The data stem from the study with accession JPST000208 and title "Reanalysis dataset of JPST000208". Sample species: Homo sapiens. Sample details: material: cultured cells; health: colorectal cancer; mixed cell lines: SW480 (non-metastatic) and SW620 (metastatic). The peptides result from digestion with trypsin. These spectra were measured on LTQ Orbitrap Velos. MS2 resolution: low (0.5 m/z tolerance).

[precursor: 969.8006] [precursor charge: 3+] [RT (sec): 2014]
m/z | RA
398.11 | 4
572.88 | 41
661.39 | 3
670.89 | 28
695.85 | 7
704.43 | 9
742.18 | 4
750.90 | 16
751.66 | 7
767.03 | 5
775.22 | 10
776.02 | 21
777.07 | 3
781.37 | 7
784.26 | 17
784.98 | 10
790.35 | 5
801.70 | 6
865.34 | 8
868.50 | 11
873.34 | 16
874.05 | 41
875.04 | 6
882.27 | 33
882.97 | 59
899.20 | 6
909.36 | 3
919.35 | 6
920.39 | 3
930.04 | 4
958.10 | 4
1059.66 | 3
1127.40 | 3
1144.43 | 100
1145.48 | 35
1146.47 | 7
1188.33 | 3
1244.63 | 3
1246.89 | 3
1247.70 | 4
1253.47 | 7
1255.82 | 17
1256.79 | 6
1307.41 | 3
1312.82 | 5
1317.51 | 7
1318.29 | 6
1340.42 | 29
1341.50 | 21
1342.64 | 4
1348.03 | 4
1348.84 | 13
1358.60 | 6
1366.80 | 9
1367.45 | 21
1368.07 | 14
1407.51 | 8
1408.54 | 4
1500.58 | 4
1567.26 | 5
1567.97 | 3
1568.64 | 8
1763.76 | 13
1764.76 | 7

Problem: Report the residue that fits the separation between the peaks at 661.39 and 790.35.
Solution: With a residue mass of 129.04, glutamate (E) matches the gap of 128.96.

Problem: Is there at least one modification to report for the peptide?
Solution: Reportable modification: yes; carbamidomethylation on C14.

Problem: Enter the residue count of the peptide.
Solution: Length: 25 residues.

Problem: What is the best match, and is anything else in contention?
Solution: VIANPPKAEEEQTC(+57.02)PVPQEEEEEVR (99%)

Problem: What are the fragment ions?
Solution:
  398.11 b4
  572.88 y9^2
  661.39 y5
  670.89 y11^2
  704.43 b13^2
  750.90 y12^2
  775.22 b14-H2O^2
  784.26 b14^2
  790.35 y6
  865.34 y14^2
  873.34 b16-H2O^2
  882.27 b16^2
  899.20 y23^3
  919.35 y7
  930.04 y15^2
  1059.66 b19^2
  1127.40 y9-NH3
  1144.43 y9
  1145.48 y9 isotope
  1255.82 y21^2
  1312.82 y22^2
  1317.51 b23^2
  1340.42 y11
  1341.50 y11 isotope
  1348.03 y23^2
  1367.45 b24^2
  1407.51 b13
  1408.54 b13 isotope
  1500.58 y12
  1763.76 b16
  1764.76 b16 isotope

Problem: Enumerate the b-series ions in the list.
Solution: b4, b13, b14, b16, b19, b23 and b24.